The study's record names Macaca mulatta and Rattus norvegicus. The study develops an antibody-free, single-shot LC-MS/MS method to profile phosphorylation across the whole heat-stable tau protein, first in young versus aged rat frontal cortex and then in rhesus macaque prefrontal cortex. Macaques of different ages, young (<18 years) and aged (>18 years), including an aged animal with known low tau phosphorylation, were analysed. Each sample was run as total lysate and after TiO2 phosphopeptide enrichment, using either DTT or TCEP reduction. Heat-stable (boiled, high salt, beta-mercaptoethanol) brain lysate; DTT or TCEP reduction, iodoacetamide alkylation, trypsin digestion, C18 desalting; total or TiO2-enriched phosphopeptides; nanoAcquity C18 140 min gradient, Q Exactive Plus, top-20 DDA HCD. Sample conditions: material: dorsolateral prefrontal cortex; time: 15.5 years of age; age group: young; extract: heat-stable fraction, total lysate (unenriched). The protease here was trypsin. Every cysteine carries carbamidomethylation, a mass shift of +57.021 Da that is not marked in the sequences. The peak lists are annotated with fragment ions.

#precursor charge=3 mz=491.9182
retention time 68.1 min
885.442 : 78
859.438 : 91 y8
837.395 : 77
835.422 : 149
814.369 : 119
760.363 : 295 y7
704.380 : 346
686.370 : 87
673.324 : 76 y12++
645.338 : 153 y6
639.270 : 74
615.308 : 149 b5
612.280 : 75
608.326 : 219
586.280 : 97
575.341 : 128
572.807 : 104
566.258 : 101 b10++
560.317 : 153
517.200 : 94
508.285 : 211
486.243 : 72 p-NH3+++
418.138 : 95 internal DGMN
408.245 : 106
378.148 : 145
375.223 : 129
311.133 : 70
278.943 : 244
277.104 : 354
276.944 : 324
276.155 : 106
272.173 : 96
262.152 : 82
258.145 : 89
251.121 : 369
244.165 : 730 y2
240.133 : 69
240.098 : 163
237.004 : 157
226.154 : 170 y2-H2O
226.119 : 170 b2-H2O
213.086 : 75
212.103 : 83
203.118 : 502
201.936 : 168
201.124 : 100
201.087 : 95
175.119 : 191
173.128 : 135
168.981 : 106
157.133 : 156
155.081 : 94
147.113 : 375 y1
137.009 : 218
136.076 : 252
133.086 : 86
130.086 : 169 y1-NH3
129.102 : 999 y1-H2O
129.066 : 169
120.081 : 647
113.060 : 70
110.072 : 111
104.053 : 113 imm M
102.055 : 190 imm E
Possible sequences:
1. KDENKVDGMNVPK (firm, 99%)
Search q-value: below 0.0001
From protein: Eukaryotic translation initiation factor 4B (EIF4B, I0FPS4)
Observed mass: 1472.733 Da
Order taken from the database: D2-K5, G8-N10